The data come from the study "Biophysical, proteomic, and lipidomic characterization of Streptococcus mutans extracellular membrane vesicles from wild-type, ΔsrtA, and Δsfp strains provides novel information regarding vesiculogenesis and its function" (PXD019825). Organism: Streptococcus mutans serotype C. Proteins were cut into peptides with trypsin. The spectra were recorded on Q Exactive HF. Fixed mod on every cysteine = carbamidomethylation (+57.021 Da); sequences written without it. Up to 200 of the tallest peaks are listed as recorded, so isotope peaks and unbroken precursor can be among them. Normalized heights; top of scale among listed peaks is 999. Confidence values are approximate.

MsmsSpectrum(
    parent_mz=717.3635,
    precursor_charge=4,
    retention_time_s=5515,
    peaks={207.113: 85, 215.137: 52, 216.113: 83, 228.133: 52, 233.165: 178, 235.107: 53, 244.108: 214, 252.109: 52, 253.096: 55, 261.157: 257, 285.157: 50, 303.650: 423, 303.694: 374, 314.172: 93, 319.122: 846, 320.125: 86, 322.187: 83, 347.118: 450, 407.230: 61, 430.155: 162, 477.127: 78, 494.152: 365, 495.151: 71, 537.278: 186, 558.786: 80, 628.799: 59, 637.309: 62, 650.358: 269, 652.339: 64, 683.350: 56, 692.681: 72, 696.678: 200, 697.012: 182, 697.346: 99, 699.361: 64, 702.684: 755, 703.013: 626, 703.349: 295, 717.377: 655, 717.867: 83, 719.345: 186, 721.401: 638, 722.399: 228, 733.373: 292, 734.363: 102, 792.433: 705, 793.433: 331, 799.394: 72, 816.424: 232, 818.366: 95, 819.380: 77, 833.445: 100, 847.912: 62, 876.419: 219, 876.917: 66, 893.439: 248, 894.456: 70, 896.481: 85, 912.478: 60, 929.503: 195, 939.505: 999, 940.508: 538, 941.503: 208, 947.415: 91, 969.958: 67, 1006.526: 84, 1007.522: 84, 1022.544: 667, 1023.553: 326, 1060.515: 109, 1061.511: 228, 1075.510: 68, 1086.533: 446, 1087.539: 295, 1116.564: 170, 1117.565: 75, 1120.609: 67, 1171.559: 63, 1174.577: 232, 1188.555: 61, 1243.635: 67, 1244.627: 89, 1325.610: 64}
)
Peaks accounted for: 228.133 -> internal GAV | 261.157 -> y3+ | 652.339 -> b6-NH3+ | 702.684 -> b20+++ | 703.013 -> b20+++ iso1 | 703.349 -> b20+++ iso2 | 733.373 -> y21+++ | 734.363 -> y14++ | 799.394 -> b7-NH3+ | 816.424 -> b7+ | 818.366 -> y8+ | 847.912 -> y17++ | 876.419 -> y18++ | 876.917 -> y18++ iso1 | 912.478 -> b8-NH3+ | 929.503 -> b8+ | 947.415 -> y9+ | 1060.515 -> y10+ | 1171.559 -> y11-NH3+ | 1188.555 -> y11+ | 1325.610 -> y12+
Assignment: SKLPENFLWGGAVAAHQLEGGWQEGGK (99%)
Elemental formula: C130H192N36O38
Monoisotopic mass: 2865.4198 Da
Mass error: +1.8 ppm
Intensity explained: 22%
Bond coverage: 13 of 26
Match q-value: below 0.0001
From protein: 6-phospho-beta-glucosidase (IGS65_000735, A0AAX1K2V6)
Protein positions: 2-28
Observed mass: 2865.425 Da